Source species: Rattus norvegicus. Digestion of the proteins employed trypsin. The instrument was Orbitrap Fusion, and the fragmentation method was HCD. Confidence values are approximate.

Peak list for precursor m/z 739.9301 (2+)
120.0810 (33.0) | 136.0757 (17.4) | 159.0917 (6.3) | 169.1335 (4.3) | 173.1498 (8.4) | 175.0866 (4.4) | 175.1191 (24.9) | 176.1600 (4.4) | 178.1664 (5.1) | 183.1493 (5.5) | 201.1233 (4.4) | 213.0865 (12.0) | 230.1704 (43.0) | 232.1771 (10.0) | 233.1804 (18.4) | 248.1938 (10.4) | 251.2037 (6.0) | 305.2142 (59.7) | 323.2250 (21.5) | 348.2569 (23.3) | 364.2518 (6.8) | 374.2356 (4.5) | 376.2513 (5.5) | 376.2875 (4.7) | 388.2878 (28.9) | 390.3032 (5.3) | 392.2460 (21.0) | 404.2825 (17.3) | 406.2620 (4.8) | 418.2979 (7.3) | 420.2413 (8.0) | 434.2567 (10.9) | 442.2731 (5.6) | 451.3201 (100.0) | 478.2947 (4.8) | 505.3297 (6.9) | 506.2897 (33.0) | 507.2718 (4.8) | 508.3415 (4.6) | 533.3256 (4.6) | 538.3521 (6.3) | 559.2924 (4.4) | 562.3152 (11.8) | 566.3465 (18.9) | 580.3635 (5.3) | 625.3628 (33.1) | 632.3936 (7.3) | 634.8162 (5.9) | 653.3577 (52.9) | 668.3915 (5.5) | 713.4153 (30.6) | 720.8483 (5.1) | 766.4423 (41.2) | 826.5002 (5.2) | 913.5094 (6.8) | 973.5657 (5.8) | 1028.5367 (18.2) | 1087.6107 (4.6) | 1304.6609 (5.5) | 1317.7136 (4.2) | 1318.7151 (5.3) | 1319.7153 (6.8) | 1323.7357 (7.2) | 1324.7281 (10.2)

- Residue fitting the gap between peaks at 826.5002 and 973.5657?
  Here the gap is 147.0655, a match for phenylalanine (F) with its residue mass of 147.0684.

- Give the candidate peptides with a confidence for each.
  [TMTpro]-SNFIFDK[TMTpro]
Confidence: high, 99%

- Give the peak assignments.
  imm F at 120.0810, whole tag at 305.2142, a(1) at 364.2518, b(1) at 392.2460, y(1) at 451.3201, a(2) at 478.2947, b(2) at 506.2897, y(2) at 566.3465, a(3) at 625.3628, b(3) at 653.3577, y(3) at 713.4153, b(4) at 766.4423, y(4) at 826.5002, b(5) at 913.5094, y(5) at 973.5657, b(6) at 1028.5367, y(6) at 1087.6107

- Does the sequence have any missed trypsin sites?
  No site was missed.

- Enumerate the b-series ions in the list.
  b1, b2, b3, b4, b5 and b6.